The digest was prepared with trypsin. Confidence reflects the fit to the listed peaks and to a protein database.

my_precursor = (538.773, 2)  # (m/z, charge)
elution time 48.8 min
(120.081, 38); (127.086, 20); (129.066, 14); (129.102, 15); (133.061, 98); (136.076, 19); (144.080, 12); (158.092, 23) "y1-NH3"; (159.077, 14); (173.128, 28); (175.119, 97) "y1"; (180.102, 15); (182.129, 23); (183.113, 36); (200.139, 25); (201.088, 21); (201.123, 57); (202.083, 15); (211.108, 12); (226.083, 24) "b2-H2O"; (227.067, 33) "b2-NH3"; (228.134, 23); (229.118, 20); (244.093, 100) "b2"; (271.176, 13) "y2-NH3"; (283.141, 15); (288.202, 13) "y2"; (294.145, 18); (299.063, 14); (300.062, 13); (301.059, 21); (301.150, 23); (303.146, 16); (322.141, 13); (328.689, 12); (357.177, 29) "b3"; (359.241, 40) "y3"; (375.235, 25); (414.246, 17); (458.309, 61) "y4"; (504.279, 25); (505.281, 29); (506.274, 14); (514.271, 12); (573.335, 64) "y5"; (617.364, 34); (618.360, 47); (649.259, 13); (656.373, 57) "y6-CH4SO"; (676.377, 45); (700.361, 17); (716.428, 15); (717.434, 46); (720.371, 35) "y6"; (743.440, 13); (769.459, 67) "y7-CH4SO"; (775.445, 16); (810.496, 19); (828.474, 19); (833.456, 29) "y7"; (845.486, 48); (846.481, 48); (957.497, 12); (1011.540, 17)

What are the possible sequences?
DQLM[+15.9949]DVAIR
ID confidence: 0.99